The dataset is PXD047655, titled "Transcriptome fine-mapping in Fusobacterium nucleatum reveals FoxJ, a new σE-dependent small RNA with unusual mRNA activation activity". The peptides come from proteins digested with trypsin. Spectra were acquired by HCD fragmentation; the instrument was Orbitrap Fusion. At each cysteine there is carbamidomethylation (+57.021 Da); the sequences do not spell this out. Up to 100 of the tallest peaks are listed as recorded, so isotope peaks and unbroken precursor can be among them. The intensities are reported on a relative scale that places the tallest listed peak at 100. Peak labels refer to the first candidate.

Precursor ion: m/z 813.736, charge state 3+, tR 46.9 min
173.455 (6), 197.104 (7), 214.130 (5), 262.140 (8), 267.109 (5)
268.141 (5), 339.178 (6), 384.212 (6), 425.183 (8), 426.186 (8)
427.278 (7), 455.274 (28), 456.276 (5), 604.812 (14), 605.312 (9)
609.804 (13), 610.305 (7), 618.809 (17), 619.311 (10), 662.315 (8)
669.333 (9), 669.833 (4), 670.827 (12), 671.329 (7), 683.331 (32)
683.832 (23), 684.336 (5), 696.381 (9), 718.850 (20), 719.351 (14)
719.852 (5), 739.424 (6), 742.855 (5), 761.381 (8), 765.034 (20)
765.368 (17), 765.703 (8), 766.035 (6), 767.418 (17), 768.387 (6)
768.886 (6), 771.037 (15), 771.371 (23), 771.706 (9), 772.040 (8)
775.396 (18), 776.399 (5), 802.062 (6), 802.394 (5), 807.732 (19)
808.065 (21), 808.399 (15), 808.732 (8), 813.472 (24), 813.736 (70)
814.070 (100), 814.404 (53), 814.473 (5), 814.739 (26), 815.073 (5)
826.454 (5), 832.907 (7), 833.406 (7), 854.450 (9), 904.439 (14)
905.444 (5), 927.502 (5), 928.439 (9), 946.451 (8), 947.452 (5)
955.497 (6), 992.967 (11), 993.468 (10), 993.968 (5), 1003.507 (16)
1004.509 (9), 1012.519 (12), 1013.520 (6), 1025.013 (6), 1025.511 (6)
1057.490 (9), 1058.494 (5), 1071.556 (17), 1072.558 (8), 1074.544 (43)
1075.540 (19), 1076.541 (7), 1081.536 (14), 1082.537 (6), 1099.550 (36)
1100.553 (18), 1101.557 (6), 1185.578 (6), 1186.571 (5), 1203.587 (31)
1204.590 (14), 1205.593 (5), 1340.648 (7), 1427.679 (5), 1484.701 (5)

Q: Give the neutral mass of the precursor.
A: Multiplying (m/z − 1.00728) by 3 gives a neutral mass of 2438.186 Da.

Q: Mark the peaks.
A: 262.140: y2 +DK, 662.315: y5 +RDE, 775.396: y6 +L, 904.439: y7 +E, 1003.507: y8 +V, 1074.544: y9 +A, 1203.587: y10 +E, 1340.648: y11 +H, 670.827: y11++, 1427.679: y12 +S, 1484.701: y13 +G, 742.855: y13++, 992.967: y19++, 214.130: b2 +GR, 455.274: b5 +AAV, 696.381: b8 +PSG, 767.418: b9 +A, 384.212: b9++, 854.450: b10 +S, 955.497: b11 +T, 1012.519: b12 +G, 1099.550: b13 +S, 618.809: b14++ +H, 683.331: b15++ +E, 718.850: b16++ +A, 768.387: b17++ +V, 832.907: b18++ +E, 1025.013: b21++ +LRD, 1185.578: y10-H2O, 197.104: b2-NH3, 268.141: b3-NH3, 339.178: b4-NH3, 1081.536: b13-H2O, 609.804: b14-H2O++, 427.278: a5, 739.424: a9, 826.454: a10, 927.502: a11, 1071.556: a13, 807.732: prec-H2O+++, 813.736: prec+++, 267.109: HE internal, 456.276: b5 iso1, 610.305: b14-H2O++ iso1, 619.311: b14++ iso1, 671.329: y11++ iso1, 683.832: b15++ iso1, 684.336: b15++ iso2, 719.351: b16++ iso1, 719.852: b16++ iso2, 768.886: b17++ iso1, 776.399: y6 iso1, 808.065: prec-H2O+++ iso1, 808.399: prec-H2O+++ iso2, 808.732: prec-H2O+++ iso3, 814.070: prec+++ iso1, 814.404: prec+++ iso2, 814.739: prec+++ iso3, 833.406: b18++ iso1, 905.444: y7 iso1, 993.468: y19++ iso1, 993.968: y19++ iso2, 1004.509: y8 iso1, 1013.520: b12 iso1, 1025.511: b21++ iso1, 1072.558: a13 iso1, 1075.540: y9 iso1, 1076.541: y9 iso2, 1082.537: b13-H2O iso1, 1100.553: b13 iso1, 1101.557: b13 iso2, 1186.571: y10-H2O iso1, 1204.590: y10 iso1, 1205.593: y10 iso2

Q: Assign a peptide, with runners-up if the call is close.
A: GRAAVPSGASTGSHEAVELRDEDK, 99%

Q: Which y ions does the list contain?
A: y2, y5, y6, y7, y8, y9, y10, y11, y12, y13 and y19.

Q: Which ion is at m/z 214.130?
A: m/z 214.130 is identified as b2, representing the first 2 residues (GR), charge 1+.

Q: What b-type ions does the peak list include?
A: b2, b5, b8, b9, b10, b11, b12, b13, b14, b15, b16, b17, b18 and b21.